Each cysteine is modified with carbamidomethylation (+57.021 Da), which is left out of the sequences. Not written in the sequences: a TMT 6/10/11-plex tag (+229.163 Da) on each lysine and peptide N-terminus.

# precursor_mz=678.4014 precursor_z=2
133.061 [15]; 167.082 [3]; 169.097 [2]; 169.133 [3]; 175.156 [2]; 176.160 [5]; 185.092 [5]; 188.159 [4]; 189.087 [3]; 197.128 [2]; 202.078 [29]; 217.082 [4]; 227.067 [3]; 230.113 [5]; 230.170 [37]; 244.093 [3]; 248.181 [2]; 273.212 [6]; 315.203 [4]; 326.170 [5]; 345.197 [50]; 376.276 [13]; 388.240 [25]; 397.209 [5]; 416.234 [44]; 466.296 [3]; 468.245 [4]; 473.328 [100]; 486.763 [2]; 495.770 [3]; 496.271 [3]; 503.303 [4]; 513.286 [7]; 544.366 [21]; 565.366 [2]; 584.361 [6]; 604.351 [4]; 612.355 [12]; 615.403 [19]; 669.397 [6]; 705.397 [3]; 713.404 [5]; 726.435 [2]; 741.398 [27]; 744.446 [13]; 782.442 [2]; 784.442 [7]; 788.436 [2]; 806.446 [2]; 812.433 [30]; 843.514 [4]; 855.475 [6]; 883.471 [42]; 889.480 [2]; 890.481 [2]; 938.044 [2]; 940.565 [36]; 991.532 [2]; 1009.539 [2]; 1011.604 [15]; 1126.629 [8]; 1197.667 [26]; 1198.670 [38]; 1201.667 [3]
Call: DAPVEAAPK
Estimated probability: 99%
Elemental formula: C55[13C]8H104N12[15N]2O18 | Calculated monoisotopic mass: 1354.7862 Da | Error: +1.5 ppm | Explained intensity: 72% | Protein: Large ribosomal subunit protein bL9 (rplI, A0A411DL22) | Position in protein: 148-156 | Measured neutral mass: 1354.788 Da | Peptide ends: one end was not made by the enzyme | Order not shown by the fragments: none
Marked peaks:
133.061 [15] unknown; 167.082 [3] unknown; 169.097 [2] internal AP; 169.133 [3] internal PV-CO; 175.156 [2] unknown; 176.160 [5] unknown; 185.092 [5] unknown; 188.159 [4] unknown; 189.087 [3] unknown; 197.128 [2] internal PV; 202.078 [29] unknown; 217.082 [4] unknown; 227.067 [3] unknown; 230.113 [5] unknown; 230.170 [37] intact tag; 244.093 [3] unknown; 248.181 [2] unknown; 273.212 [6] unknown; 315.203 [4] unknown; 326.170 [5] internal PVE; 345.197 [50] b_1; 376.276 [13] y_1; 388.240 [25] a_2; 397.209 [5] internal APVE; 416.234 [44] b_2; 466.296 [3] unknown; 468.245 [4] internal PVEAA; 473.328 [100] y_2; 486.763 [2] unknown; 495.770 [3] unknown; 496.271 [3] unknown; 503.303 [4] unknown; 513.286 [7] b_3; 544.366 [21] y_3; 565.366 [2] unknown; 584.361 [6] a_4; 604.351 [4] unknown; 612.355 [12] b_4; 615.403 [19] y_4; 669.397 [6] p-H2O 2+; 705.397 [3] unknown; 713.404 [5] a_5; 726.435 [2] y_5-H2O; 741.398 [27] b_5; 744.446 [13] y_5; 782.442 [2] unknown; 784.442 [7] a_6; 788.436 [2] unknown; 806.446 [2] unknown; 812.433 [30] b_6; 843.514 [4] y_6; 855.475 [6] a_7; 883.471 [42] b_7; 889.480 [2] unknown; 890.481 [2] unknown; 938.044 [2] unknown; 940.565 [36] y_7; 991.532 [2] unknown; 1009.539 [2] unknown; 1011.604 [15] y_8; 1126.629 [8] unknown; 1197.667 [26] unknown; 1198.670 [38] unknown; 1201.667 [3] unknown

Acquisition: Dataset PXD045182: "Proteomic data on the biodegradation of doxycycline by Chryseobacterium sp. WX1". Species of origin: Chryseobacterium sp. P567. The sample: strain: WX1; material: cells; time: 24 h; medium: doxycycline degradation medium. Proteins were cut into peptides with trypsin. Peptides were fragmented with HCD and the spectra were recorded on Orbitrap Exploris 480.